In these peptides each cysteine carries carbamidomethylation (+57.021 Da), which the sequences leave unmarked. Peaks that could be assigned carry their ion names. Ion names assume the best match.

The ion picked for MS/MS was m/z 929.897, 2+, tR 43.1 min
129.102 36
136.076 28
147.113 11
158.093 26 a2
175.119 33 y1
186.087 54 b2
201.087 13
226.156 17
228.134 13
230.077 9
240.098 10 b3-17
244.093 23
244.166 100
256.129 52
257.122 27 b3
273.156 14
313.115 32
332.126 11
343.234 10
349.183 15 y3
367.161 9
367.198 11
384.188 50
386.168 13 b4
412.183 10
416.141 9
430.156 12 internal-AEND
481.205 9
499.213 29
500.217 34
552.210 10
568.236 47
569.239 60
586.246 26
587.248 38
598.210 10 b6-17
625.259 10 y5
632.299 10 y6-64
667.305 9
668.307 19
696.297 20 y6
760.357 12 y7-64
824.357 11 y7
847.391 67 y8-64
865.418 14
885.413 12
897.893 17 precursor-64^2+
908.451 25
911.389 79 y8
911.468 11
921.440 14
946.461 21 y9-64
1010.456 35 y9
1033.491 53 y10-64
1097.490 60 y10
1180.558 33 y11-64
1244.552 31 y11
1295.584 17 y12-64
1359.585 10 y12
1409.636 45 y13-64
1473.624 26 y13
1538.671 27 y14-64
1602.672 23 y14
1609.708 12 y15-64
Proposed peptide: NAAENDFSVSQAEM(+15.99)SSR, probability 0.99
Calculated monoisotopic mass: 1857.7799 Da; Intensity explained: 50%; Cleavages seen: 13 of 16; Protein's organism: Homo sapiens

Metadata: In terms of species, the sample is from Homo sapiens. Conditions of this sample: clinical group: histologically normal; time: fetal; material: gut; extract: basic reversed-phase peptide fractionation; method: basic reversed-phase fractionation, LTQ Orbitrap Elite; fraction: 22. The peptide ions were fragmented by HCD.